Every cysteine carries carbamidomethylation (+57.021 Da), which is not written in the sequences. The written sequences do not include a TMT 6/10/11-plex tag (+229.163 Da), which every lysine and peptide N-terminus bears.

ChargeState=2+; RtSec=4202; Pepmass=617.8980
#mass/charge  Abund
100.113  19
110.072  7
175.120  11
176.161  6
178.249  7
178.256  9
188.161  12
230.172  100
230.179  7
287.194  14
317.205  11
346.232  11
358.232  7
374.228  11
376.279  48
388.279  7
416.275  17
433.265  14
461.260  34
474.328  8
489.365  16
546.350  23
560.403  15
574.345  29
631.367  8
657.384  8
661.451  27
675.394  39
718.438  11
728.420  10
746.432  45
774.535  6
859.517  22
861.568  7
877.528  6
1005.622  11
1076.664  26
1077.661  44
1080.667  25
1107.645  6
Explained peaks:
230.172: intact tag
287.194: b1+
346.232: a2+
374.228: b2+
376.279: y1+
433.265: a3+
461.260: b3+
489.365: y2+
546.350: a4+
560.403: y3+
574.345: b4+
657.384: b5-H2O+
661.451: y4+
675.394: b5+
718.438: a6+
728.420: b6-H2O+
746.432: b6+
774.535: y5+
859.517: b7+
861.568: y6+
Best hit: GSSITAIK (0.99)
Elemental formula: C49[13C]8H101N11[15N]2O16
Precursor mass error: +9.4 ppm
Bond coverage: 7 of 7
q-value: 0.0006
Protein: Acetate kinase (ackA, B8FRT2)
Residues: 212-219

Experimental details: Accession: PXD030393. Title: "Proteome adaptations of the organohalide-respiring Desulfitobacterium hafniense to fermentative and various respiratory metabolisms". organism=Desulfitobacterium hafniense DCB-2. Sample conditions: strain: DCB-2; material: cells; extract: OFF-Gel peptide fraction; fraction: 12. For digestion, trypsin was used. For these measurements the instrument was Orbitrap Fusion Lumos and fragmentation was done by HCD.